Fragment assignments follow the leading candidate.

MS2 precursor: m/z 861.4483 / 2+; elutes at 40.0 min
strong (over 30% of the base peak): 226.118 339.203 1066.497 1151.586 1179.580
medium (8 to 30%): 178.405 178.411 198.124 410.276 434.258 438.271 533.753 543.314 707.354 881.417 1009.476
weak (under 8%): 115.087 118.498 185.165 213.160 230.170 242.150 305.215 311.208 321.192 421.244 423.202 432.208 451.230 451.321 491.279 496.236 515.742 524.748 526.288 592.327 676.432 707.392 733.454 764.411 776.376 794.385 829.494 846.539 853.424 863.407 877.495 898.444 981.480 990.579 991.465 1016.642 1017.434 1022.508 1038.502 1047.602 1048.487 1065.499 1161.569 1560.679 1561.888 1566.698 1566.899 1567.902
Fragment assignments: internal LV-28 (185.165), internal PQ-28 (198.124), internal LV (213.160), internal PQ (226.118), internal QL (242.150), whole tag (305.215), internal IPQ (339.203), b1 (434.258), internal PQLV (438.271), b2 (491.279), y5-17 (526.288), y5 (543.314), b3 (592.327), b4 (707.354), b5-18 (776.376), b5 (794.385), a6 (853.424), b6-18 (863.407), b6 (881.417), a7 (981.480), b7-18 (991.465), b7 (1009.476), a8 (1038.502), b8-18 (1048.487), b8 (1066.497), a9 (1151.586), b9-18 (1161.569), b9 (1179.580)
Sequence: [+304.2071]-EGTDSSQGIPQLVS (high, 99%)
Modifications: a TMTpro tag on the N-terminus | Calculated mass: 1720.8804 Da | Precursor mass error: +1.0 ppm | Intensity explained: 75% | Protein's organism: Homo sapiens | Residues the ladder does not order: P10-S14

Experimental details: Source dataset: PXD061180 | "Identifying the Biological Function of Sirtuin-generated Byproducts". The material is from Homo sapiens. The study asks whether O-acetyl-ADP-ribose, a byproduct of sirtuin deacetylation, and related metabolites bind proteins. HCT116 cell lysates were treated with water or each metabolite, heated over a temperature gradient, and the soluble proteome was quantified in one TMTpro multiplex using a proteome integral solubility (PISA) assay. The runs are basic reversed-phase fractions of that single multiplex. Sample details: strain: HCT116; material: cell lysate; extract: soluble fraction after 48-58 °C heat gradient; multiplexed treatments: water control, O-acetyl-ADP-ribose, ADP-ribose, nicotinamide, NAD, AMP (1 mM each). Enzyme used for proteolysis: trypsin. Fragmentation by HCD; spectra measured on Orbitrap Fusion Lumos.